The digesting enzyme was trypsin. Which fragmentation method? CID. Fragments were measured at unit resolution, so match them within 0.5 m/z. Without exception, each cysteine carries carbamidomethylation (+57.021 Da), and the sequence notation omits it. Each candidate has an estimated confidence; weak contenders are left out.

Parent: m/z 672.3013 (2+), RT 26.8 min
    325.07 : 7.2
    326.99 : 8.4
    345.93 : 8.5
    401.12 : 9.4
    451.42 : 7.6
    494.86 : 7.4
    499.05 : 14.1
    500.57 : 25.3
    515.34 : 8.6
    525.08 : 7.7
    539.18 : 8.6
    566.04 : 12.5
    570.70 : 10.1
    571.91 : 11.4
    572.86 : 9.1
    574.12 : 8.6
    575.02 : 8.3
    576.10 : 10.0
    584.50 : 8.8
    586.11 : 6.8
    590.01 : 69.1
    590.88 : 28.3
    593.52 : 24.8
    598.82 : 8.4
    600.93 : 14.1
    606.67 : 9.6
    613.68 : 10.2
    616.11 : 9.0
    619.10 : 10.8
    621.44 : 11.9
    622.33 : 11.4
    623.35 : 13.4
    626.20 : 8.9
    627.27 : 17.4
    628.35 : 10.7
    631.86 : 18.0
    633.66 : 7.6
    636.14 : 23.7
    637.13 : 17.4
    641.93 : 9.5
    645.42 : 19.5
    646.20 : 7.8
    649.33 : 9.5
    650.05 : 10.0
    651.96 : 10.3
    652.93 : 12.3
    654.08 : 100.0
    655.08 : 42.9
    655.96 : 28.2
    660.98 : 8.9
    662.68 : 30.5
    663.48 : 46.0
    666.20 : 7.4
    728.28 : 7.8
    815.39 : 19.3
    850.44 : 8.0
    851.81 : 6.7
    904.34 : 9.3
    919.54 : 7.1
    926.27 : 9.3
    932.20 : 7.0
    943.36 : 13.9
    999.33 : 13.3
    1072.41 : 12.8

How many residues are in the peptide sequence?
12 amino acid residues.

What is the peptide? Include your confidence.
SAIEQSTSDYDK
P(correct): 99%

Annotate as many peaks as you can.
401.12 is b4, 593.52 is y10++, 616.11 is b6, 627.27 is y5, 663.48 is prec-H2O++, 728.28 is y6, 815.39 is y7, 919.54 is b9, 943.36 is y8, 1072.41 is y9